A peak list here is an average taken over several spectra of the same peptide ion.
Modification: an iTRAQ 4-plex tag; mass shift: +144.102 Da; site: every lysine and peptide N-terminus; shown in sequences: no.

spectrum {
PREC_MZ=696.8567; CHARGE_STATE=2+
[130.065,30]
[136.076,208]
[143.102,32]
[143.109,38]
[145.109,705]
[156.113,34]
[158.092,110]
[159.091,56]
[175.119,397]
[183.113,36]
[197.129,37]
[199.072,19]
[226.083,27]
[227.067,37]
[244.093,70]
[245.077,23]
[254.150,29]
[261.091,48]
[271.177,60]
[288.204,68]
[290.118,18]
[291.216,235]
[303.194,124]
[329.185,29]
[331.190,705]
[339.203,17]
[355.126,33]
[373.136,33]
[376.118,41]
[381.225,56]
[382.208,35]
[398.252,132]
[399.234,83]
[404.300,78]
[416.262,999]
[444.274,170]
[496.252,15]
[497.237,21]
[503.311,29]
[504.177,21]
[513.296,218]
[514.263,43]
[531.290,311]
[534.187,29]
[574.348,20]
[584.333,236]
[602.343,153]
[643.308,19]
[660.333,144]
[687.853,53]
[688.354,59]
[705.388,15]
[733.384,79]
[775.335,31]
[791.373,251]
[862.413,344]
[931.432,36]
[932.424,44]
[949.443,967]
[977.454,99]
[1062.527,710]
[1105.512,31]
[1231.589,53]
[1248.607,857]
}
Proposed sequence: WISAMEDQLR (confidence 99%)
PTMs: only the fixed ones | Matched intensity: 73% | Bonds covered: 7 of 9 | Residues the ladder does not order: S3-A4, E6-D7
Peak assignments: tag ion 145.11; y1-NH3 158.09; imm W 159.09; y1 175.12; int. ED-H2O 227.07; int. DQ 244.09; int. ED 245.08; int. ME 261.09; y2-NH3 271.18; y2 288.20; int. SAM 290.12; a1 303.19; b1 331.19; int. EDQ-H2O 355.13; int. EDQ 373.14; int. MED 376.12; y3-H2O 398.25; y3-NH3 399.23; y3 416.26; b2 444.27; a3 503.31; int. MEDQ 504.18; b3-H2O 513.30; y4-NH3 514.26; a4 574.35; b4-H2O 584.33; b4 602.34; y5-NH3 643.31; y5 660.33; prec-H2O++ 687.85; prec-H2O++ isotope 688.35; a5 705.39; b5 733.38; y6 791.37; y8-H2O 931.43; y8-NH3 932.42; y8 949.44; b7 977.45; y9 1062.53; b8 1105.51

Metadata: Organism of origin: Plasmodium falciparum. Frag. method: HCD.